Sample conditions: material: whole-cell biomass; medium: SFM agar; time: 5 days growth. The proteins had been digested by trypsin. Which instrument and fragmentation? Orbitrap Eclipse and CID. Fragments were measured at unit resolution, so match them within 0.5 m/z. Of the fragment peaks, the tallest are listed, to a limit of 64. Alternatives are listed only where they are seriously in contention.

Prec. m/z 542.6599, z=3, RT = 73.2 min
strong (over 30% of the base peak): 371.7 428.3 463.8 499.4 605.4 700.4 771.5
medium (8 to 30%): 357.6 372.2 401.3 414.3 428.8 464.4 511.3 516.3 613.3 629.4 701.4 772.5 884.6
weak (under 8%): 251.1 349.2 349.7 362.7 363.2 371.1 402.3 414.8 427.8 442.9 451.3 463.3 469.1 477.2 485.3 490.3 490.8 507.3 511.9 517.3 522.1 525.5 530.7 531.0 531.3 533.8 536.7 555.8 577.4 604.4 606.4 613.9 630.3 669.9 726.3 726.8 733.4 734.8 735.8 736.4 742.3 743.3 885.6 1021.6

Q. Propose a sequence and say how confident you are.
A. (+304.21)-TAQHLAAIDLLR (99%)

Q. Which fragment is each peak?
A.
- y3, 401.3
- y4, 516.3
- y5, 629.4
- y6, 700.4
- y7, 771.5
- y8, 884.6
- y9, 1021.6
- y9^2, 511.3
- b2, 477.2
- b3, 605.4
- b4, 742.3
- b4^2, 371.7
- b5^2, 428.3
- b6^2, 463.8
- b7^2, 499.4
- b9^2, 613.3
- b10^2, 669.9
- b7-H2O^2, 490.3
- b9-H2O^2, 604.4
- y3 13C, 402.3
- y4 13C, 517.3
- b3 13C, 606.4
- y5 13C, 630.3
- y6 13C, 701.4
- b4 13C, 743.3
- y7 13C, 772.5
- y8 13C, 885.6

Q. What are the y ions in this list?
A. y3, y4, y5, y6, y7, y8 and y9.